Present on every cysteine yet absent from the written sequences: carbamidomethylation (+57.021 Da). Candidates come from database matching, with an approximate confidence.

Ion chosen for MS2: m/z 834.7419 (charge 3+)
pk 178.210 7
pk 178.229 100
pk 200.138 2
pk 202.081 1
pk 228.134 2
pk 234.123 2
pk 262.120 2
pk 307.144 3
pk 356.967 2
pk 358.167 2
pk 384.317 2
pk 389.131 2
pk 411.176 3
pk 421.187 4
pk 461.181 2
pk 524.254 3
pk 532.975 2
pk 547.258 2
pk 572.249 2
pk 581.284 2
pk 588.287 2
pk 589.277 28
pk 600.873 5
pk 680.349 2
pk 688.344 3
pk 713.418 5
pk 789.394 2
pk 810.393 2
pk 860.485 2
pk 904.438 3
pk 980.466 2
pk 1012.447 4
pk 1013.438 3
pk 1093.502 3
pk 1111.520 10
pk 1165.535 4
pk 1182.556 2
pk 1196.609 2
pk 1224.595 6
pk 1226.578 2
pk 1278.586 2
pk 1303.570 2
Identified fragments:
307.144,y2 +CK
421.187,y3 +N
589.277,y5 +PA
688.344,y6 +V
789.394,y7 +T
1165.535,y10 +NFD
411.176,b3 +SWH
524.254,b4 +L
581.284,b5 +G
680.349,b6 +V
1111.520,b10
1224.595,b11 +I
572.249,y5-17
1093.502,b10-18
547.258,b10-18^2
1196.609,a11
Proposed sequence: SWHLGVETSNIINFDTVPANCK (99%)
Calculated mass: 2501.2009 Da; Backbone bonds with an ion: 12 of 21; Neutral mass: 2501.204 Da; Order taken from the database: S1-H3, E7-N10, N13-D15, P18-A19, C21-K22

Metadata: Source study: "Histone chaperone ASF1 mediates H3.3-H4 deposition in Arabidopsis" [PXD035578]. The specimen is from Arabidopsis thaliana. Co-immunoprecipitation of epitope-tagged ASF1 from young inflorescences; urea digestion with Lys-C and trypsin; C18 desalting; 140 min nano-LC gradient on an in-house ReproSil C18 column; Orbitrap Fusion/Lumos MS/MS. Conditions of this sample: strain: Col-0; method: IP-MS, 140 min gradient, Orbitrap. The peptides come from proteins digested with trypsin. The experiment used HCD for fragmentation.